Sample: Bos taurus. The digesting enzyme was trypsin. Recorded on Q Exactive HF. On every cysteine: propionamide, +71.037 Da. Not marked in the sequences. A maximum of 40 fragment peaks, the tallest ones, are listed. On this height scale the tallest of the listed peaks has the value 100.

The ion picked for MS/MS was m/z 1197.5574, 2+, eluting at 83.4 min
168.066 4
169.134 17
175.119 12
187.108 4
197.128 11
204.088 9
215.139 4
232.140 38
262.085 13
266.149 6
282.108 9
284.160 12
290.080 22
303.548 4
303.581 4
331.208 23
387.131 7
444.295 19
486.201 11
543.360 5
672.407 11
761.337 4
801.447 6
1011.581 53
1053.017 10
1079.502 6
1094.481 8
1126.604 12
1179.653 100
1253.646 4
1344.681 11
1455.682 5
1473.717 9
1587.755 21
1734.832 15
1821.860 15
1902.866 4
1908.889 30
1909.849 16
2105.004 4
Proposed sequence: DCPVSSFNEW[Dioxidation]DPLEEVIVGR - very likely
Calculated monoisotopic mass: 2393.0845 Da
Cleavages seen: 17 of 19
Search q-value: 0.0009
Source protein: Glycine amidinotransferase, mitochondrial (GATM, Q2HJ74)
Position in protein: 63-82
Taxon: Bos taurus
Neutral mass: 2393.100 Da
Order taken from the database: D1-C2, P12-L13
Ion assignments:
- y1 +R, 175.119
- y2 +G, 232.140
- y3 +V, 331.208
- y4 +I, 444.295
- y5 +V, 543.360
- y6 +E, 672.407
- y7 +E, 801.447
- y9 +PL, 1011.581
- y10 +D, 1126.604
- y11 +W[Dioxidation], 1344.681
- y12 +E, 1473.717
- y13 +N, 1587.755
- y14 +F, 1734.832
- y15 +S, 1821.860
- y16 +S, 1908.889
- y18 +PV, 2105.004
- y18++, 1053.017
- b2 +DC, 290.080
- b3 +P, 387.131
- b4 +V, 486.201
- a2, 262.085
- PV-CO internal, 169.134
- VS internal, 187.108
- PV internal, 197.128
- PVS-H2O internal, 266.149
- PVS internal, 284.160